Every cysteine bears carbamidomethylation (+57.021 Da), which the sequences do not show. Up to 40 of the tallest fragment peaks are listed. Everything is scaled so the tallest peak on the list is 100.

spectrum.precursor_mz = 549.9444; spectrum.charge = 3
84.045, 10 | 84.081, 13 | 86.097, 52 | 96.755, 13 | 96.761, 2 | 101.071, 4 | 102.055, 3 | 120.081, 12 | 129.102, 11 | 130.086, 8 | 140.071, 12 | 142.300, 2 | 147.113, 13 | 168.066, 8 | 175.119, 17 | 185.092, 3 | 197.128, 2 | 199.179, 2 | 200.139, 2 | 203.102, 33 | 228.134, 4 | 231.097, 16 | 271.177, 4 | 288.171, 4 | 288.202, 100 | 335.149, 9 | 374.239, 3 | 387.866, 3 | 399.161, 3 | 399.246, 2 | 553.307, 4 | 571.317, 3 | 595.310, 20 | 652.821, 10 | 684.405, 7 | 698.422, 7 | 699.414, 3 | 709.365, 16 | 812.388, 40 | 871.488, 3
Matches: {"TEIDSRDESLQNLK": "probable, 90%"}
Modified residues: none | Chemical formula: C67H114N20O28 | Explained intensity: 45% | Bonds covered: 5 of 13 | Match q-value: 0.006 | Protein: SH3 domain-containing protein (TRIADDRAFT_59818, B3S6I6) | Order not fixed by the main ion series: T1-E2, S5-Q11, N12-L13
Assignments: {"y1": 147.11, "y3": 374.24, "y10++": 595.31, "y11++": 652.82, "y12++": 709.37, "b2": 231.10, "y1-H2O": 129.10, "y1-NH3": 130.09, "y6-H2O": 684.41, "a2": 203.10, "immonium E-H2O": 84.05, "immonium K-NH3": 84.08, "immonium L/I": 86.10, "immonium Q": 101.07, "immonium E": 102.06}

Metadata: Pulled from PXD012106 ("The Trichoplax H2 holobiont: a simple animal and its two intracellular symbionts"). The sample analysed here came from Trichoplax sp. H2. Recorded for this sample: material: whole animals. The proteins had been digested by trypsin. Instrument used: Q Exactive. Fragmentation used: HCD.